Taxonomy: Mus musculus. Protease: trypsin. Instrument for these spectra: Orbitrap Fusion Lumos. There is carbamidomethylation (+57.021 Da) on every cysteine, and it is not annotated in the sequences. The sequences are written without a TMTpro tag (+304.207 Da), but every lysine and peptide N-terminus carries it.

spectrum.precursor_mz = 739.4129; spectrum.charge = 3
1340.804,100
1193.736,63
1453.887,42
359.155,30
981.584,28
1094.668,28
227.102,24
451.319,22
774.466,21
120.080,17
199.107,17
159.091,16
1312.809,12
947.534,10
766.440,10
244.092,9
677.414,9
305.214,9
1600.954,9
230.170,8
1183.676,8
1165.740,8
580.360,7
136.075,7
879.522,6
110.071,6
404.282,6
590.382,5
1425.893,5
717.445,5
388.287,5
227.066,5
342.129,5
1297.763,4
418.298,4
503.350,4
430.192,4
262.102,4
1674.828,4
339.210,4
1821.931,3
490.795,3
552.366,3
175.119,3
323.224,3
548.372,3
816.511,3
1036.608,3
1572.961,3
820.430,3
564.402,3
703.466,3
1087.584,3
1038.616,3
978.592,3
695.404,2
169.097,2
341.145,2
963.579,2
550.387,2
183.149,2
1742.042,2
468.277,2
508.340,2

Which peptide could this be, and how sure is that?
KEDLVFIFWAPEN 0.99

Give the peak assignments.
| m/z | ion |
|---|---|
| 120.080 | immonium F |
| 159.091 | immonium W |
| 169.097 | int(AP) |
| 199.107 | int(PE-CO) |
| 227.102 | int(PE) |
| 244.092 | y2-H2O |
| 262.102 | y2 |
| 305.214 | intact tag |
| 341.145 | y3-H2O |
| 342.129 | y3-NH3 |
| 359.155 | y3 |
| 430.192 | y4 |
| 963.579 | b3-H2O |
| 981.584 | b3 |
| 1094.668 | b4 |
| 1165.740 | a5 |
| 1193.736 | b5 |
| 1312.809 | a6 |
| 1340.804 | b6 |
| 1425.893 | a7 |
| 1453.887 | b7 |
| 1572.961 | a8 |
| 1600.954 | b8 |

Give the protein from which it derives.
Cofilin-1 (Cfl1, P18760), residues 96 to 108.

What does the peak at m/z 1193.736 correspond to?
It is b5 at m/z 1193.736: the first 5 residues (KEDLV), charge 1+.

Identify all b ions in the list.
b3, b4, b5, b6, b7 and b8.

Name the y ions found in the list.
y2, y3 and y4.